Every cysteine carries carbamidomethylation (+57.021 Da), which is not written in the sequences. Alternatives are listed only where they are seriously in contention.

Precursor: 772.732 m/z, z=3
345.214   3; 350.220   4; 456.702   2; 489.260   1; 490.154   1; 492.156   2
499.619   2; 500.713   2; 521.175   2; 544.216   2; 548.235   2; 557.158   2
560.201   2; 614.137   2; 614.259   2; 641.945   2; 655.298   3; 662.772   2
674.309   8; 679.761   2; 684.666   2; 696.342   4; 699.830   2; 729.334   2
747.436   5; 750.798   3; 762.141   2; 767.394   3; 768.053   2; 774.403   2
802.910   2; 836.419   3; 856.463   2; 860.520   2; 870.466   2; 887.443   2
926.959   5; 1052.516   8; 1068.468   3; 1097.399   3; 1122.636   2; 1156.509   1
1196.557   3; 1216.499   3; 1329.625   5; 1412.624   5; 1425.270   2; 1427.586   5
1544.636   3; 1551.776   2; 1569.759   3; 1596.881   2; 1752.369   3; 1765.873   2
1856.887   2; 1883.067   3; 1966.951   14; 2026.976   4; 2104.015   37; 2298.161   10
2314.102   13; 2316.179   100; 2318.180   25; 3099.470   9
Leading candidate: VIHNSYNTHENFITLNSGKK, probable, 90%
Modified residues: none
Monoisotopic mass: 2315.1658 Da
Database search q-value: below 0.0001
Precursor neutral mass: 2315.174 Da
Labelled peaks:
2316.179,precursor
2104.015,y18
1966.951,y17
1052.516,y18²⁺
926.959,y16²⁺
747.436,y7
696.342,b6-H2O
350.220,b3
1569.759,b13
655.298,b11²⁺
1765.873,y15
860.520,y8

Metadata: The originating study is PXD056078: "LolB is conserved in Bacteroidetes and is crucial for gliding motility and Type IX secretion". The origin of the sample is Flavobacterium johnsoniae. Enzymatic digestion was performed using trypsin. Measured on timsTOF Pro.